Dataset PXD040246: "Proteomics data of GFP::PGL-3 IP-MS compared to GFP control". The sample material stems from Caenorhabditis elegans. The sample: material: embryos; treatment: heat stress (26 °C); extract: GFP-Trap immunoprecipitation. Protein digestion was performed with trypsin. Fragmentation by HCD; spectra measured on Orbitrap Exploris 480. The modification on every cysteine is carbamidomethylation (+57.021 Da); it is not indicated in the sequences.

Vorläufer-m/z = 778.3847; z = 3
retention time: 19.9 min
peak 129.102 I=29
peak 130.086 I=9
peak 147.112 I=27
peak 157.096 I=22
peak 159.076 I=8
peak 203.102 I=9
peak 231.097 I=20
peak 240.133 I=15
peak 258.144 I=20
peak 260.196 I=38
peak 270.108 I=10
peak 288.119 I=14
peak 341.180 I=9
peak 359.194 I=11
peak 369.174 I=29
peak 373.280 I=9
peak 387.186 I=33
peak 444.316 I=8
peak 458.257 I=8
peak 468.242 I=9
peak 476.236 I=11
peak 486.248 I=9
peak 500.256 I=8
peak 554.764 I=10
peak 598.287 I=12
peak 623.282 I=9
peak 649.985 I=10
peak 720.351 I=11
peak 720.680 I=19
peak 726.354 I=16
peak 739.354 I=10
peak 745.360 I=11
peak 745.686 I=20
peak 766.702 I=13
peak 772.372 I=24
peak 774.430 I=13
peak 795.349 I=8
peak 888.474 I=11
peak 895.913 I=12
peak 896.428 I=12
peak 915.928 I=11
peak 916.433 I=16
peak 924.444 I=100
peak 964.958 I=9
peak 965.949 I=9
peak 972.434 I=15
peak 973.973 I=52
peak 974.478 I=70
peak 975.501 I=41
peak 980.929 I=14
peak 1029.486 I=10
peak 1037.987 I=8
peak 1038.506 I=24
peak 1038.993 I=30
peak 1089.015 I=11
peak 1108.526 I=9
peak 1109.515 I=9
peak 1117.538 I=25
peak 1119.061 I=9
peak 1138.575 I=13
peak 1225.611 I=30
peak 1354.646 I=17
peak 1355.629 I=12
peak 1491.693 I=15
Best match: VGTEVGGNKHESYSNSNEAILK 0.99
Formula: C98H157N29O37; Monoisotopic mass: 2332.1295 Da; Precursor error: +1.2 ppm; Bond coverage: 16 of 21; Protein: Poly [ADP-ribose] polymerase 1 (parp-1, Q9N4H4); Residues: 516-537; Taxon: Caenorhabditis elegans; Neutral mass: 2332.132 Da
Peak identities:
- 147.112: y1+
- 260.196: y2+
- 373.280: y3+
- 444.316: y4+
- 774.430: y7+
- 888.474: y8+
- 975.501: y9+
- 1138.575: y10+
- 1225.611: y11+
- 1354.646: y12+
- 1491.693: y13+
- 924.444: y17++
- 973.973: y18++
- 1038.506: y19++
- 1089.015: y20++
- 726.354: y20+++
- 1117.538: y21++
- 745.360: y21+++
- 157.096: b2+
- 258.144: b3+
- 387.186: b4+
- 486.248: b5+
- 1108.526: b11+
- 554.764: b11++
- 598.287: b12++
- 980.929: b19++
- 130.086: y1-NH3+
- 915.928: y17-NH3++
- 964.958: y18-H2O++
- 1029.486: y19-H2O++
- 240.133: b3-H2O+
- 369.174: b4-H2O+
- 468.242: b5-H2O+
- 972.434: b19-NH3++
- 129.102: a2+
- 359.194: a4+
- 458.257: a5+
- 772.372: precursor-H2O+++
- 159.076: internal-GT
- 203.102: internal-TE-CO
- 231.097: internal-TE
- 270.108: internal-GTE-H2O
- 288.119: internal-GTE
- 916.433: y17-NH3++ iso1
- 974.478: y18++ iso1